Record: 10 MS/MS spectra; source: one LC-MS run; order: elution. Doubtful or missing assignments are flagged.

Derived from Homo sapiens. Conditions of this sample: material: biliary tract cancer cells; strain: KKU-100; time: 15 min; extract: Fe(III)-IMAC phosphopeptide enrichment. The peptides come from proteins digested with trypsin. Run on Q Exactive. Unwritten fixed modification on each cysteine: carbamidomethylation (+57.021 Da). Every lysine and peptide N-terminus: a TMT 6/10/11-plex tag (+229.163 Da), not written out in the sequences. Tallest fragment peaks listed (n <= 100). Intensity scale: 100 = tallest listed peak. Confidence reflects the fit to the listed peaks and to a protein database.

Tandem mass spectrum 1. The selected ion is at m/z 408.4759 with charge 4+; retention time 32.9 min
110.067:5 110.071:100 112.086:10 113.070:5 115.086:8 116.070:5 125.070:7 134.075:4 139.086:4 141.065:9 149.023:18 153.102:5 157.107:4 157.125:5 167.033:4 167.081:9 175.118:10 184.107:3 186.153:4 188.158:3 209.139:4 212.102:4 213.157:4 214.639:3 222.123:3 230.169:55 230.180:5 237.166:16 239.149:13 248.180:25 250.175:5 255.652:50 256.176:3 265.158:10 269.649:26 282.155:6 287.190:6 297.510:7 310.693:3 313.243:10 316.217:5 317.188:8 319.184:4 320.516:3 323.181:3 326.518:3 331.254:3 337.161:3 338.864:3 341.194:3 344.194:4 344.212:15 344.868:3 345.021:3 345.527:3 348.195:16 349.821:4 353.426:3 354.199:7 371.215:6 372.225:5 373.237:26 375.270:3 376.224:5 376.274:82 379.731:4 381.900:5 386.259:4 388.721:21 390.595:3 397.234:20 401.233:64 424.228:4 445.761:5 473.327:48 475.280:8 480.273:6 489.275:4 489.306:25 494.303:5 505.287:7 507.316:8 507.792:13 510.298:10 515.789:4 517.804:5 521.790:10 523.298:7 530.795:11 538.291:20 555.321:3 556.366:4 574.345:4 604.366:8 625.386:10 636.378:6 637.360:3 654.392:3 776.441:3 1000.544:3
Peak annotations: 376.274 = y1, 473.327 = y2, 237.166 = y2++, 287.190 = b1, 344.212 = b2, 401.233 = b3, 538.291 = b4, 269.649 = b4++, 637.360 = b5, 319.184 = b5++, 397.234 = b6++, 265.158 = b6+++, 445.761 = b7++, 297.510 = b7+++, 489.275 = b8++, 326.518 = b8+++, 556.366 = y3-H3PO4, 776.441 = b6-NH3, 388.721 = b6-NH3++, 480.273 = b8-H2O++, 530.795 = b9-H3PO4++, 316.217 = a2, 373.237 = a3, 510.298 = a4, 256.176 = int(VR), 323.181 = int(RPS-H2O), 341.194 = int(RPS), 110.071 = imm H, 112.086 = imm R-NH3, 230.169 = intact tag
What it could be:
1. GGGHVRPST[+79.9663]PK	0.85
2. GGGHVRPS[+79.9663]TPK	0.15
Species: Homo sapiens

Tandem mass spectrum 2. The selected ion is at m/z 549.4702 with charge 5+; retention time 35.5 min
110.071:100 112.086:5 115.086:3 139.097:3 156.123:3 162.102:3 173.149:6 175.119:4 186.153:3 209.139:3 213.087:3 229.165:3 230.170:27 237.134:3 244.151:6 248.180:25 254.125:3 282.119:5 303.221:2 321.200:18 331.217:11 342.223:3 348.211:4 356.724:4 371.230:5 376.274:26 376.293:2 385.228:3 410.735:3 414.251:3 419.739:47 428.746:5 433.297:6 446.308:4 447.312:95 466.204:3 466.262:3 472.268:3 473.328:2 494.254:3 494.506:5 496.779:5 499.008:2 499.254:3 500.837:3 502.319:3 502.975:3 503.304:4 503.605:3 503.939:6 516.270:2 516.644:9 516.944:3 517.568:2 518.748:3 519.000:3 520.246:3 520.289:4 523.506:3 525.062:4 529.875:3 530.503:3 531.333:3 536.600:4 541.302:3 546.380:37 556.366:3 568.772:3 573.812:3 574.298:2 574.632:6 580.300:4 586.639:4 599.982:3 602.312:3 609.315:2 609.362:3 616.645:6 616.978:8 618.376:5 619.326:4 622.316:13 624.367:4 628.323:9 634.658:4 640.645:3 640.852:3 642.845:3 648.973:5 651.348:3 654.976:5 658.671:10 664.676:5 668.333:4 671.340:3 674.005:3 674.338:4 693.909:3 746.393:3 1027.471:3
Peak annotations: 376.274 = y1, 447.312 = y2, 546.380 = y3, 342.223 = y4++, 414.251 = y6++, 520.289 = y8++, 331.217 = b1, 321.200 = b4++, 385.228 = b5++, 624.367 = b4-NH3, 419.739 = b6-H3PO4++, 496.779 = b8-H3PO4++, 573.812 = b10-H3PO4++, 303.221 = a1, 529.875 = prec-H3PO4^5, 209.139 = int(HV-CO), 213.087 = int(PD), 237.134 = int(HV), 282.119 = int(SGH), 602.312 = int(PGPGHR), 110.071 = imm H, 112.086 = imm R-NH3, 230.170 = intact tag
What it could be:
1. TPGRQS[+79.9663]PGPGHRS[+79.9663]PDSGHVAK	0.98
Species: Homo sapiens

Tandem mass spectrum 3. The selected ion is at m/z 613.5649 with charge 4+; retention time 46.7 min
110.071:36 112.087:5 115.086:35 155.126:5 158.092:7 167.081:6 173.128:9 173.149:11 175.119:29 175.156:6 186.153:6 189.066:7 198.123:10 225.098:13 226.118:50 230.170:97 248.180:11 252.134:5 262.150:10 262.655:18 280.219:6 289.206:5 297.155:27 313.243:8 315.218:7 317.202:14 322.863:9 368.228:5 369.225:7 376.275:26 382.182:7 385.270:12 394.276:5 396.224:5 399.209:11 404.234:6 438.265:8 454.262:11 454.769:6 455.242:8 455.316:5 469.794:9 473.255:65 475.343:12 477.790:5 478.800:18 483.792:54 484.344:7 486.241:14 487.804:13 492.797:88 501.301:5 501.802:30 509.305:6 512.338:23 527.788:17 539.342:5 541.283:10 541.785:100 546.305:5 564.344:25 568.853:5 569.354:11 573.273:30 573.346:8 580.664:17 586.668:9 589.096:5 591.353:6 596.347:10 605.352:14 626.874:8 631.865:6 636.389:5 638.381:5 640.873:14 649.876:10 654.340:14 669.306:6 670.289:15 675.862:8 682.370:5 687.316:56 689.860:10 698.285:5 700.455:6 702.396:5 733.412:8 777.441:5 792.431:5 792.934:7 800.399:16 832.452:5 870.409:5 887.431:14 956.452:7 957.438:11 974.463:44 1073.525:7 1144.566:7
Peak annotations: 175.119 = y1, 262.150 = y2, 399.209 = y3, 486.241 = y4, 573.273 = y5, 687.316 = y6, 800.399 = y7, 887.431 = y8, 974.463 = y9, 1073.525 = y10, 1144.566 = y11, 317.202 = b1, 404.234 = b2, 541.785 = b6++, 654.340 = b8++, 689.860 = b9++, 158.092 = y1-NH3, 382.182 = y3-NH3, 669.306 = y6-H2O, 670.289 = y6-NH3, 870.409 = y8-NH3, 956.452 = y9-H2O, 957.438 = y9-NH3, 473.255 = b3-H3PO4, 492.797 = b6-H3PO4++, 605.352 = b8-H3PO4++, 640.873 = b9-H3PO4++, 777.441 = b12-H3PO4++, 289.206 = a1, 198.123 = int(PQ-CO), 225.098 = int(SH), 226.118 = int(PQ), 297.155 = int(PQA), 396.224 = int(PQAV), 455.316 = int(KP), 512.338 = int(PGK), 110.071 = imm H, 112.087 = imm R-NH3, 230.170 = intact tag
What it could be:
1. SSS[+79.9663]PGKPQAVSSLNSSHSR	0.95
Species: Homo sapiens

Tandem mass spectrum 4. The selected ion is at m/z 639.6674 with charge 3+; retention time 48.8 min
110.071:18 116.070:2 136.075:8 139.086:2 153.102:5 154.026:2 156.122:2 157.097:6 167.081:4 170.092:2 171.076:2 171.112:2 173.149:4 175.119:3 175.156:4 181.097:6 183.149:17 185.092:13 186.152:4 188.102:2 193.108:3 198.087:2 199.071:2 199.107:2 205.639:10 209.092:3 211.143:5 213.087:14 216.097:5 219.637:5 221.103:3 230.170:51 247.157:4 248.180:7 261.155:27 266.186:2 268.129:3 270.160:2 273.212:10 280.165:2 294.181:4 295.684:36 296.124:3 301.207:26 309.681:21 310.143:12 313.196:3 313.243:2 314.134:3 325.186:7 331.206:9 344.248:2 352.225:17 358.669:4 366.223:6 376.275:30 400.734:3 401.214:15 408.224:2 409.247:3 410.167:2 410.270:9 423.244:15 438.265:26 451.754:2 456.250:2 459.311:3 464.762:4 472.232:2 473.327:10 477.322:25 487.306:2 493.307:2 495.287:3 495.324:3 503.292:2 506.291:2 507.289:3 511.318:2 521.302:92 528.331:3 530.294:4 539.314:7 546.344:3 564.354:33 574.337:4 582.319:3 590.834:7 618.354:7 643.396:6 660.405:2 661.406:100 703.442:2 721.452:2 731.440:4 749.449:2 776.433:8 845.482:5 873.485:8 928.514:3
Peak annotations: 376.275 = y1, 477.322 = y2, 564.354 = y3, 661.406 = y4, 331.206 = y4++, 776.433 = y5, 873.485 = y6, 301.207 = b1, 438.265 = b2, 219.637 = b2++, 310.143 = b3++, 358.669 = b4++, 472.232 = b6++, 459.311 = y2-H2O, 546.344 = y3-H2O, 643.396 = y4-H2O, 521.302 = b3-H3PO4, 261.155 = b3-H3PO4++, 618.354 = b4-H3PO4, 309.681 = b4-H3PO4++, 731.440 = b5-H3PO4, 366.223 = b5-H3PO4++, 845.482 = b6-H3PO4, 423.244 = b6-H3PO4++, 273.212 = a1, 410.270 = a2, 157.097 = int(PS-CO), 167.081 = int(PS-H2O), 171.112 = int(TP-CO), 181.097 = int(TP-H2O), 183.149 = int(PL-CO), 185.092 = int(PS), 188.102 = int(NT-CO), 198.087 = int(NT-H2O), 199.107 = int(TP), 211.143 = int(PL), 213.087 = int(PD), 216.097 = int(NT), 296.124 = int(TPD-H2O), 314.134 = int(TPD), 325.186 = int(PLN), 110.071 = imm H, 230.170 = intact tag
What it could be:
1. AHT[+79.9663]PLNTPDPSTK	0.99
Species: Homo sapiens

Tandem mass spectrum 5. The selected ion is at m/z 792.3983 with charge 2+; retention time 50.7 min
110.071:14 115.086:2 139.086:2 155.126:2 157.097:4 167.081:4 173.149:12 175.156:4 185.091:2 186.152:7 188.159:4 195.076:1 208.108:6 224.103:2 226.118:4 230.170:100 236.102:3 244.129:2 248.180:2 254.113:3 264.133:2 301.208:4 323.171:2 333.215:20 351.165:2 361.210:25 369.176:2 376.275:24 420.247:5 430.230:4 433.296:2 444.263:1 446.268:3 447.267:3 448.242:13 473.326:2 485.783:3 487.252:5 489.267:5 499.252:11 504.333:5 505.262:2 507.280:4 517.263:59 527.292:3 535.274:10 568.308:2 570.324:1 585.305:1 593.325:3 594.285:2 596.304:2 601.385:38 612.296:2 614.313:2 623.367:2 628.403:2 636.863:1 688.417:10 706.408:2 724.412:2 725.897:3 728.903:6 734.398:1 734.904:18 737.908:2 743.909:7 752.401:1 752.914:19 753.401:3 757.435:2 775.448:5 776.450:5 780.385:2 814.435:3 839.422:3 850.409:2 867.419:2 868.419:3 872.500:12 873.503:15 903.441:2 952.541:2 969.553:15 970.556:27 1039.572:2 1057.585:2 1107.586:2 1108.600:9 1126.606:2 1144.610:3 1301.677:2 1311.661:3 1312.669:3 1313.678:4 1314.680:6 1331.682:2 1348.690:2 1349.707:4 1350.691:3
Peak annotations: 376.275 = y1, 504.333 = y2, 601.385 = y3, 688.417 = y4, 775.448 = y5, 872.500 = y6, 969.553 = y7, 612.296 = y9++, 361.210 = b1, 448.242 = b2, 757.435 = y5-H2O, 430.230 = b2-H2O, 517.263 = b3-H3PO4, 614.313 = b4-H3PO4, 333.215 = a1, 420.247 = a2, 369.176 = int(PPSS), 594.285 = int(PPSSPQ), 230.170 = intact tag
What it could be:
1. MSS[+79.9663]PPSSPQK	0.99
Species: Homo sapiens

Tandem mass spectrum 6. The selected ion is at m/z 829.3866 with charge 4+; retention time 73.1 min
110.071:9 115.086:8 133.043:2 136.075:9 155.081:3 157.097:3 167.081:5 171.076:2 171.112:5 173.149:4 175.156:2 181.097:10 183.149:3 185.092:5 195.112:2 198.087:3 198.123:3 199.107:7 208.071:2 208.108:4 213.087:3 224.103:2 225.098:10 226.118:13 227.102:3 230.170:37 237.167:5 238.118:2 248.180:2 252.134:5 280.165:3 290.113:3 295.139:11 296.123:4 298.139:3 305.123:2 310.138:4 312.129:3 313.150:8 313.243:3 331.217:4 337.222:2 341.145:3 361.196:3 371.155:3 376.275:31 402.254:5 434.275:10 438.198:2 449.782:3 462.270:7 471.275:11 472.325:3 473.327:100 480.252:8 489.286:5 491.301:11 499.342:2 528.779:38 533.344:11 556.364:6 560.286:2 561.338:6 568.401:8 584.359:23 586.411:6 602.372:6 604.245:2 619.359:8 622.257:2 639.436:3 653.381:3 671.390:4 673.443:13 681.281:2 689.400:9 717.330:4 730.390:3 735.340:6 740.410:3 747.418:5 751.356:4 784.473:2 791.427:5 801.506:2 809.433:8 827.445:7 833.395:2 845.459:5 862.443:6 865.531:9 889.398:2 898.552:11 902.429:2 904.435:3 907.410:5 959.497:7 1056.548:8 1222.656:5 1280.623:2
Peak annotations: 376.275 = y1, 473.327 = y2, 237.167 = y2++, 586.411 = y3, 673.443 = y4, 337.222 = y4++, 801.506 = y5, 898.552 = y6, 449.782 = y6++, 902.429 = y14++, 331.217 = b1, 402.254 = b2, 489.286 = b3, 602.372 = b4, 689.400 = b5, 568.401 = y3-H2O, 784.473 = y5-NH3, 491.301 = y7-H3PO4++, 471.275 = b3-H2O, 584.359 = b4-H2O, 671.390 = b5-H2O, 845.459 = b7-H3PO4, 295.139 = int(PQS-H2O), 313.150 = int(PQS), 371.155 = int(PSEG), 133.043 = imm C(cam), 136.075 = imm Y, 230.170 = intact tag
What it could be:
1. TASISSS[+79.9663]PSEGTPTVGSYGCT[+79.9663]PQSLPK	0.25
2. TASISS[+79.9663]SPSEGTPTVGSYGCT[+79.9663]PQSLPK	0.15
3. TASISSS[+79.9663]PSEGT[+79.9663]PTVGSYGCTPQSLPK	0.10
4. TASISS[+79.9663]SPSEGT[+79.9663]PTVGSYGCTPQSLPK	0.05

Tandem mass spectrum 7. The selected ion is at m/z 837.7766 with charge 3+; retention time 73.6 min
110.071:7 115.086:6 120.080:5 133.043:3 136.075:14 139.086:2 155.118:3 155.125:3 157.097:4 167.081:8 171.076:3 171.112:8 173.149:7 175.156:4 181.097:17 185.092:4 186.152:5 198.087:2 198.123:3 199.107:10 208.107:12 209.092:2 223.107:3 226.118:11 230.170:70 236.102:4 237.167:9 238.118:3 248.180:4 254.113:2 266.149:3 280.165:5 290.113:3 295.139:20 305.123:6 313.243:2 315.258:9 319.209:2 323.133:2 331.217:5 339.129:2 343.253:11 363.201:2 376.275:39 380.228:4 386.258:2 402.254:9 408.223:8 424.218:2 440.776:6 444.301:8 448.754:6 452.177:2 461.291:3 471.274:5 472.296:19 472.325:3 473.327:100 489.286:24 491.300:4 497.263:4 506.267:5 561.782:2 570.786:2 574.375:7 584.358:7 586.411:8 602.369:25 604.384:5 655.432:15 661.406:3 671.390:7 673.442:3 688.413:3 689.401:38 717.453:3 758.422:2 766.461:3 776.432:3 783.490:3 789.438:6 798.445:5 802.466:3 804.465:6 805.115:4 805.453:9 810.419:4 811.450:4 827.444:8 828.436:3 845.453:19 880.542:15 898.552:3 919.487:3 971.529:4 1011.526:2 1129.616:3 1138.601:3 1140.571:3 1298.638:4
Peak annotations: 376.275 = y1, 491.300 = y2, 604.384 = y3, 804.465 = y5, 919.487 = y6, 688.413 = y8++, 802.466 = y10++, 343.253 = b1, 472.296 = b2, 971.529 = y14-H3PO4++, 810.419 = b6-H3PO4, 315.258 = a1, 444.301 = a2, 805.115 = prec-H3PO4+++, 230.170 = intact tag, 805.453 = prec-H3PO4+++ iso1
What it could be:
1. LEPGS[+79.9663]DVEVKDAELDK	0.99
Species: Homo sapiens

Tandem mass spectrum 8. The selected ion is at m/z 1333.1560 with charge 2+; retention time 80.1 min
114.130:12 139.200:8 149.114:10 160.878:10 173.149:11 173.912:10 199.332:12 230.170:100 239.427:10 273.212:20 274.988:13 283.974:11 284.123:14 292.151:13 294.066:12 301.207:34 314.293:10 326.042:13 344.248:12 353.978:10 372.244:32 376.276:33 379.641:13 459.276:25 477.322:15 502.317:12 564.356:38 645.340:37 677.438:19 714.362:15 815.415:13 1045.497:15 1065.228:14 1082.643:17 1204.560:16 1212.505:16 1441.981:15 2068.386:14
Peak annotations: 376.276 = y1, 477.322 = y2, 564.356 = y3, 677.438 = y4, 301.207 = b1, 372.244 = b2, 459.276 = b3, 645.340 = b5, 714.362 = b6-H3PO4, 815.415 = b7-H3PO4, 1045.497 = b9-H3PO4, 273.212 = a1, 344.248 = a2, 284.123 = int(PAD), 230.170 = intact tag
What it could be:
1. AASADS[+79.9663]TTEGTPADGFTVLSTK	0.30
2. AASADST[+79.9663]TEGTPADGFTVLSTK	0.20
3. AASADSTTEGT[+79.9663]PADGFTVLSTK	0.20
4. AASADSTT[+79.9663]EGTPADGFTVLSTK	0.15
Species: Homo sapiens

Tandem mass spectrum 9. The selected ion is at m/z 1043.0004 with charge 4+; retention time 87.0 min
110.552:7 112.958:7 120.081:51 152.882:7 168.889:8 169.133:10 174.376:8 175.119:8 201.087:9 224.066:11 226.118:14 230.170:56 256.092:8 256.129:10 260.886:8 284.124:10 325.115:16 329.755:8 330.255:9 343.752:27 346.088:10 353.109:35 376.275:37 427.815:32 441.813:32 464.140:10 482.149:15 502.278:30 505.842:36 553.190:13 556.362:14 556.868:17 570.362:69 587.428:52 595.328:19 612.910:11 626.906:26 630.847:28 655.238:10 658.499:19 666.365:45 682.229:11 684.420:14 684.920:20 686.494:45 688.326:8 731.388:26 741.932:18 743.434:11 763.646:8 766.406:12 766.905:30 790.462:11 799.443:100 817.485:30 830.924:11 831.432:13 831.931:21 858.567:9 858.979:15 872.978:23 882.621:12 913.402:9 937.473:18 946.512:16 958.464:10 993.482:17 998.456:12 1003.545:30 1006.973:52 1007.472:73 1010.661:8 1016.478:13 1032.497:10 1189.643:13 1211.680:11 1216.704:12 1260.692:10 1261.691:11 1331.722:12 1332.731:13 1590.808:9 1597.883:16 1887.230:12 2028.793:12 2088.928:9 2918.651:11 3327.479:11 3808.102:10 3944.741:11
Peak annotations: 376.275 = y1, 817.485 = y7, 1003.545 = y9, 502.278 = y9++, 1189.643 = y11, 595.328 = y11++, 1260.692 = y12, 630.847 = y12++, 1331.722 = y13, 666.365 = y13++, 766.406 = y15++, 830.924 = y16++, 587.428 = b1, 686.494 = b2, 343.752 = b2++, 882.621 = b4, 441.813 = b4++, 505.842 = b5++, 570.362 = b6++, 626.906 = b7++, 684.420 = b8++, 741.932 = b9++, 1597.883 = b10, 799.443 = b10++, 872.978 = b11++, 743.434 = y6-NH3, 958.464 = y19-H3PO4++, 998.456 = y19-H2O++, 658.499 = a2, 201.087 = int(EA), 346.088 = int(DDD), 120.081 = imm F, 230.170 = intact tag, 684.920 = b8++ iso1, 831.432 = y16++ iso1, 831.931 = y16++ iso2, 1261.691 = y12 iso1, 1332.731 = y13 iso1
What it could be:
1. KVPVQEIDDDFFPS[+79.9663]S[+79.9663]GEEAEAASVGEGGGGGRK	0.99
Species: Homo sapiens

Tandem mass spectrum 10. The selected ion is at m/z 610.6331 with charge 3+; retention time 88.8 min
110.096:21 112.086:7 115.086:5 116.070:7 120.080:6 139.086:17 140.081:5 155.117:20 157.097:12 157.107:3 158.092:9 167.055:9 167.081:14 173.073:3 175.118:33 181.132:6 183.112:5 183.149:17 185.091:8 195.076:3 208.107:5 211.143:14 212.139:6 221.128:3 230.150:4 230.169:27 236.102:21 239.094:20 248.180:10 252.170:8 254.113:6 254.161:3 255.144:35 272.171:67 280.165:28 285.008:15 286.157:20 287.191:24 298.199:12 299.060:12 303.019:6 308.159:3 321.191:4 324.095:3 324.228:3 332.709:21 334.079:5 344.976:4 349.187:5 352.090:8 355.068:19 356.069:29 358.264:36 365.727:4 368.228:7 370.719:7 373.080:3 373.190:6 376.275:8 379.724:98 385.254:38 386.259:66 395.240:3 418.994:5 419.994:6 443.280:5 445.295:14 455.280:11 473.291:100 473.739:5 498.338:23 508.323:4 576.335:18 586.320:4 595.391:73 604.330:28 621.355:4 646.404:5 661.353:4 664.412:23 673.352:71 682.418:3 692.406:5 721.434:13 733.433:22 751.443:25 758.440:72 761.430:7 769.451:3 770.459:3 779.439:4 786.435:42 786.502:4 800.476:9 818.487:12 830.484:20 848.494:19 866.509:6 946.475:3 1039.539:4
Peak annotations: 175.118 = y1, 272.171 = y2, 385.254 = y3, 498.338 = y4, 595.391 = y5, 298.199 = y5++, 946.475 = y8, 473.739 = y8++, 287.191 = b1, 386.259 = b2, 473.291 = b3, 604.330 = b4, 157.107 = y1-H2O, 158.092 = y1-NH3, 254.161 = y2-H2O, 255.144 = y2-NH3, 368.228 = y3-NH3, 664.412 = y6-H3PO4, 332.709 = y6-H3PO4++, 751.443 = y7-H3PO4, 848.494 = y8-H3PO4, 455.280 = b3-H2O, 586.320 = b4-H2O, 673.352 = b5-H3PO4, 786.435 = b6-H3PO4, 358.264 = a2, 445.295 = a3, 576.335 = a4, 157.097 = int(PS-CO), 167.081 = int(PS-H2O), 183.149 = int(LP-CO), 185.091 = int(PS), 211.143 = int(LP), 324.228 = int(PLL), 334.079 = int(PSS[+79.9663]-H2O), 352.090 = int(PSS[+79.9663]), 112.086 = imm R-NH3, 230.169 = intact tag
What it could be:
1. GVSMS[+79.9663]LPSS[+79.9663]PLLPR	0.95
Species: Homo sapiens